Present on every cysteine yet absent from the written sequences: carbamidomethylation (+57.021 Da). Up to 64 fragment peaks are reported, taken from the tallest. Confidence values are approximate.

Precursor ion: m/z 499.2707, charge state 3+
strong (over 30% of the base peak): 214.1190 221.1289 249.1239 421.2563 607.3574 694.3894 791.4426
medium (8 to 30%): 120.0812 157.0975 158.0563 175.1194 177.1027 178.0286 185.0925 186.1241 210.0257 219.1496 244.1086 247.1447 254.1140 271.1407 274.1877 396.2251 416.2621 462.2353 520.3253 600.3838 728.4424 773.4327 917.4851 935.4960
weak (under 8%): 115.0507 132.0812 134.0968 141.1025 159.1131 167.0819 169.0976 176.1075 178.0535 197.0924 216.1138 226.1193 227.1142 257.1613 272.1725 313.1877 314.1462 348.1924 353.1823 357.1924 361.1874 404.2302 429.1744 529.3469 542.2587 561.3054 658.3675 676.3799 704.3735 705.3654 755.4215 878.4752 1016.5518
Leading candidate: TFVNVGSPSSVFVR
Assignment confidence: high
Mods: none
Calculated mass: 1494.7831 Da
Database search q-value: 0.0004
Protein: Ammonia monooxygenase, subunit B (amoB, A0A0S4KWM9)
Position in protein: 88-101
Precursor neutral mass: 1494.790 Da
Peak labels:
m/z 120.0812: imm(F)
m/z 157.0975: internal VG
m/z 167.0819: internal SP-H2O
m/z 175.1194: y1
m/z 185.0925: internal SP
m/z 186.1241: internal VN-CO
m/z 214.1190: internal VN
m/z 219.1496: internal FV-CO
m/z 221.1289: a2
m/z 247.1447: internal FV
m/z 249.1239: b2
m/z 257.1613: y2-NH3
m/z 271.1407: internal NVG
m/z 274.1877: y2
m/z 313.1877: internal VNV
m/z 348.1924: b3
m/z 361.1874: internal FVN
m/z 396.2251: y7(2+)
m/z 404.2302: y3-NH3
m/z 421.2563: y3
m/z 462.2353: b4
m/z 520.3253: y4
m/z 561.3054: b5
m/z 607.3574: y5
m/z 676.3799: y6-H2O
m/z 694.3894: y6
m/z 773.4327: y7-H2O
m/z 791.4426: y7
m/z 878.4752: y8
m/z 917.4851: y9-H2O
m/z 935.4960: y9
m/z 1016.5518: y10-H2O

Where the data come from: Source organism: Candidatus Nitrospira inopinata. Proteolysis: trypsin. Spectra were recorded on Q Exactive HF using HCD fragmentation.